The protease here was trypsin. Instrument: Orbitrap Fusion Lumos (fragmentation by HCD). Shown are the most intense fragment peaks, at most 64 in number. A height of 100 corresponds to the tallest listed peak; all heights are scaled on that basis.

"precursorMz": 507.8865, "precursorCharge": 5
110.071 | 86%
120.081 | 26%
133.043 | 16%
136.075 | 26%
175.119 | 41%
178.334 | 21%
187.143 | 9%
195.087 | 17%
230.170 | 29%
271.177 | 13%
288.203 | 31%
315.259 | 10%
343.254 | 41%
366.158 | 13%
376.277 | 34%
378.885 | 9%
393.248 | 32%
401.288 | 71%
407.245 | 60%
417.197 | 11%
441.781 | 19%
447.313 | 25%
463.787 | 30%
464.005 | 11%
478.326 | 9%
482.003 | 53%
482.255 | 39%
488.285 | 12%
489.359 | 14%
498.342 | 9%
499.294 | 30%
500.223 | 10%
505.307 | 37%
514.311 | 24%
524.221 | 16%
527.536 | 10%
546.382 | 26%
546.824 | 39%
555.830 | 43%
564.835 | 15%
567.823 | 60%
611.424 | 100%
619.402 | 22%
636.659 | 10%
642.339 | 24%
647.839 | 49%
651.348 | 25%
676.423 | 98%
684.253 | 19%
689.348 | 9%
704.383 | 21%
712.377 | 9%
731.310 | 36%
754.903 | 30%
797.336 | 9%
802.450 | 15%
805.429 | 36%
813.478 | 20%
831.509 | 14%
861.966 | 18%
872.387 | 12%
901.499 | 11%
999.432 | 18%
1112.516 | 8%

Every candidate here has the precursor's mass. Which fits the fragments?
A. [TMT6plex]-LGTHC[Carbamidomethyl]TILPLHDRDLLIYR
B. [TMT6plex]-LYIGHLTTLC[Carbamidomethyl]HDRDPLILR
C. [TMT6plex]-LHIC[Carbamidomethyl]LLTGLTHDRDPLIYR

B
Matched b and y ions by option: 2 for A, 23 for B and 3 for C.

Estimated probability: 0.99
Fragment ions: 175.119 [y1+] | 288.203 [y2+] | 401.288 [y3+] | 611.424 [y5+] | 441.781 [y7++] | 499.294 [y8++] | 567.823 [y9++] | 378.885 [y9+++] | 647.839 [y10++] | 704.383 [y11++] | 754.903 [y12++] | 805.429 [y13++] | 861.966 [y14++] | 343.254 [b1+] | 619.402 [b3+] | 676.423 [b4+] | 813.478 [b5+] | 407.245 [b5++] | 463.787 [b6++] | 514.311 [b7++] | 564.835 [b8++] | 642.339 [b14+++] | 712.377 [b16+++] | 271.177 [y2-NH3+] | 505.307 [b7-H2O++] | 555.830 [b8-H2O++] | 315.259 [a1+] | 478.326 [a2+] | 195.087 [internal GH] | 524.221 [internal HDRD] | 110.071 [immonium H] | 133.043 [immonium C(cam)] | 136.075 [immonium Y] | 230.170 [intact tag]